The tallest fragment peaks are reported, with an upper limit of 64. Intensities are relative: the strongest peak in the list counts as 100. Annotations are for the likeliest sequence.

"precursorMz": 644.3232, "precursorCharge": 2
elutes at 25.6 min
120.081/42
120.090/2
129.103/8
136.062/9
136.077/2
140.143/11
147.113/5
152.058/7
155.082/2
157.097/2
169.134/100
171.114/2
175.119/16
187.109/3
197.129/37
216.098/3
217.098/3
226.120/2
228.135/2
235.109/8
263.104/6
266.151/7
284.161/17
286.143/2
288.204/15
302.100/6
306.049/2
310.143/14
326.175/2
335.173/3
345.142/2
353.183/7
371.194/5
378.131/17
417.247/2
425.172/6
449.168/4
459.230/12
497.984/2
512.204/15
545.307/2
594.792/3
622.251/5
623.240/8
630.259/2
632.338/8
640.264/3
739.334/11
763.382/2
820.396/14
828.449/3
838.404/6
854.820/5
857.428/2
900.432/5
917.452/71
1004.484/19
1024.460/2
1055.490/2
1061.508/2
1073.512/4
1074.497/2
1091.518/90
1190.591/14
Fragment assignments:
175.119	y1 +R
288.204	y2 +L
417.247	y3 +E
545.307	y4 +Q
632.338	y5 +S
763.382	y6 +M
820.396	y7 +G
917.452	y8 +P
459.230	y8^2
1004.484	y9 +S
1091.518	y10 +S
1190.591	y11 +V
197.129	b2 +PV
284.161	b3 +S
371.194	b4 +S
900.432	y8-NH3
1073.512	y10-H2O
1074.497	y10-NH3
266.151	b3-H2O
353.183	b4-H2O
169.134	a2
155.082	PG internal
187.109	VS internal
216.098	SQ internal
345.142	SQE internal
630.259	PGMSQE internal
Possible sequences:
#1 PVSSPGMSQELR (0.99)
Formula: C53H90N16O19S
Calculated mass: 1286.6289 Da
Share of listed intensity explained: 66%
Bond coverage: 11 of 11
Protein: Transcriptional coactivator YAP1 (YAP1, P46937)
Position in protein: 364-375
Species: Homo sapiens
Measured neutral mass: 1286.632 Da
Cleavage: one end was not made by the enzyme
Stretches of unproven order: none

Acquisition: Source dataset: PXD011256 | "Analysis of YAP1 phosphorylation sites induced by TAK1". Species of origin: Homo sapiens. Experimental condition: strain: HEK293T; material: cells; genotype: Flag-YAP with HA-TAK1 overexpression; extract: anti-Flag immunoprecipitate (YAP). Proteins were cut into peptides with trypsin. Run on LTQ Orbitrap Elite, fragmented with HCD.